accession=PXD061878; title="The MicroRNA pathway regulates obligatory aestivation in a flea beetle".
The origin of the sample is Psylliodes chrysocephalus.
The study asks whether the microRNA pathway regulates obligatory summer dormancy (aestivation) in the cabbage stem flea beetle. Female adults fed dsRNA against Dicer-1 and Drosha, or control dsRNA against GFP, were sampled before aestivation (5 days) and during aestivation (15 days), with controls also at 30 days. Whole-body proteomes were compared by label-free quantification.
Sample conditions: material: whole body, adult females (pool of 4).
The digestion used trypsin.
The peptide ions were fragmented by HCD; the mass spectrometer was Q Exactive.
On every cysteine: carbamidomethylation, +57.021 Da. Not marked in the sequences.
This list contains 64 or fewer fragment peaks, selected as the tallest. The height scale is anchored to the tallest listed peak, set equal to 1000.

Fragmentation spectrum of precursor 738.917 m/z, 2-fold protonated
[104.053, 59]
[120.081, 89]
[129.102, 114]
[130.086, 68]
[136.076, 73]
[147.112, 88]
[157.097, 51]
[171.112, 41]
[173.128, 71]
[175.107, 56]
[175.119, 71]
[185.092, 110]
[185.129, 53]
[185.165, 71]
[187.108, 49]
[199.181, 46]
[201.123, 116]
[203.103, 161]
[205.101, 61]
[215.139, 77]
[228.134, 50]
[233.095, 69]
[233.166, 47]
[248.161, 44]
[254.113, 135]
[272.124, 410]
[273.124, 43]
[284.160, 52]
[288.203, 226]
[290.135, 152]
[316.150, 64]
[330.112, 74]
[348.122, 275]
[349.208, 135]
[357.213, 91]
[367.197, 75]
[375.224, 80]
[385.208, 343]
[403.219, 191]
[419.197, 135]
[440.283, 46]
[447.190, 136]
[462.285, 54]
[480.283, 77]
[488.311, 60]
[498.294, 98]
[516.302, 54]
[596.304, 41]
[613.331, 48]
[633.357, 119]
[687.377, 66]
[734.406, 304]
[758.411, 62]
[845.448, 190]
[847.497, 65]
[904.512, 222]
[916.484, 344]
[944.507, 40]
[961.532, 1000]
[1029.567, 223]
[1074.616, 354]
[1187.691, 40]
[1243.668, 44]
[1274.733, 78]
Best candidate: TTSLLGGITGNITTK, probability 99%
Molecular formula: C63H113N17O23; Theoretical neutral mass: 1475.8195 Da; Intensity explained: 59%; Protein's organism: Psylliodes chrysocephalus; Precursor neutral mass: 1475.819 Da; Residues whose order the peaks leave open: G10-I12
Peak identities: y1-H2O = 129.102; y1-NH3 = 130.086; y1 = 147.112; internal LG = 171.112; internal SL-CO = 173.128; a2 = 175.107; b2-H2O = 185.092; internal SL = 201.123; b2 = 203.103; internal IT = 215.139; internal NI = 228.134; y2 = 248.161; b3-H2O = 272.124; b3 = 290.135; y3 = 349.208; a4 = 375.224; b4-H2O = 385.208; b4 = 403.219; a5 = 488.311; b5-H2O = 498.294; b5 = 516.302; y6 = 633.357; y7 = 734.406; y8 = 847.497; y9 = 904.512; y10-NH3 = 944.507; y10 = 961.532; y11 = 1074.616; y12 = 1187.691; y13 = 1274.733